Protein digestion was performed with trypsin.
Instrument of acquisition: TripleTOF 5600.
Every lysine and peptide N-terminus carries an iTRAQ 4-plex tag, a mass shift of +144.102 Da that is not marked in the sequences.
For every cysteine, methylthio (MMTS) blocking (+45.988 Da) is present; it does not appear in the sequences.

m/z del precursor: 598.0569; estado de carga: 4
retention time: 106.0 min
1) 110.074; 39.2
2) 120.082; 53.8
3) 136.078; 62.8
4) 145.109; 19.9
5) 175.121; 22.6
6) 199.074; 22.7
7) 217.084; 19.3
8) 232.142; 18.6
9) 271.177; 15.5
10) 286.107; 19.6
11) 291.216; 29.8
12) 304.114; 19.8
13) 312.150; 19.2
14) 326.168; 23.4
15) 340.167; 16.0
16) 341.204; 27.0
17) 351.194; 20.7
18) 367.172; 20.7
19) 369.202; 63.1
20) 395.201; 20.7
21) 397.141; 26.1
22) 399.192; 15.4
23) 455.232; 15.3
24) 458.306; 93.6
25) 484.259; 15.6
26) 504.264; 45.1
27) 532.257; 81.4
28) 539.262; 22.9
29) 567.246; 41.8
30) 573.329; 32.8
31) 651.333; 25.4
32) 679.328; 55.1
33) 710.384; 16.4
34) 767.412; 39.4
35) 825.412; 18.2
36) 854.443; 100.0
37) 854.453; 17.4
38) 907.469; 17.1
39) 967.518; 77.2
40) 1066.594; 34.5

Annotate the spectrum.
y1 +R = 175.12, y4 +GIL = 458.31, y5 +D = 573.33, y6 +H = 710.38, y7 +G = 767.41, y8 +S = 854.45, y9 +I = 967.52, y9++ = 484.26, y10 +V = 1066.59, b1 +S = 232.14, b2 +H = 369.20, b3 +Y = 532.26, b4 +F = 679.33, b4++ = 340.17, y2-NH3 = 271.18, b2-H2O = 351.19, a2 = 341.20, a3 = 504.26, a4 = 651.33, internal SES = 304.11, internal ISGH = 395.20, internal SGHD = 397.14, imm H = 110.07, imm F = 120.08, imm Y = 136.08, tag ion = 145.11

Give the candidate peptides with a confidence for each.
SHYFVESESLVISGHDGILR
Probability correct: 99%

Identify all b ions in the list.
b1, b2, b3 and b4.

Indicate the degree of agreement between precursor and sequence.
The calculated m/z is 598.0622, so the error is -8.8 ppm.

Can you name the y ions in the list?
y1, y4, y5, y6, y7, y8, y9 and y10.

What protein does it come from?
Fructose-1,6-bisphosphatase (glpX, A0A2W1K1G0), residues 286 to 305.